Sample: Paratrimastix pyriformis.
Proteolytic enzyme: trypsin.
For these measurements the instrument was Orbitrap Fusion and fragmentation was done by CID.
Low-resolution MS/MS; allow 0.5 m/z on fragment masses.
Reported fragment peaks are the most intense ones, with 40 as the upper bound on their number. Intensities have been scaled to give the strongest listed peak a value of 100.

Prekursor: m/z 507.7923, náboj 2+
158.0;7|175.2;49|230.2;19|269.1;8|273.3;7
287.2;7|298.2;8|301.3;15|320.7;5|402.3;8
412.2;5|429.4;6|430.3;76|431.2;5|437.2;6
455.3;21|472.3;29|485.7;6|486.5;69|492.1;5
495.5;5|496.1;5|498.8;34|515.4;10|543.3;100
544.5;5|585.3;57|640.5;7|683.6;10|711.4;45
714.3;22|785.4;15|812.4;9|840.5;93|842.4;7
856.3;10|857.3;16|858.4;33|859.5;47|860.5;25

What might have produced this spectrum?
1) (tmt)-AEIPAER | 99%

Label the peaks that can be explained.
175.2 [y1]; 472.3 [y4]; 585.3 [y5]; 714.3 [y6]; 301.3 [b1]; 430.3 [b2]; 543.3 [b3]; 640.5 [b4]; 711.4 [b5]; 840.5 [b6]; 158.0 [y1-NH3]; 287.2 [y2-NH3]; 455.3 [y4-NH3]; 412.2 [b2-H2O]; 273.3 [a1]; 402.3 [a2]; 515.4 [a3]; 812.4 [a6]; 498.8 [precursor-H2O 2+]; 431.2 [b2 13C]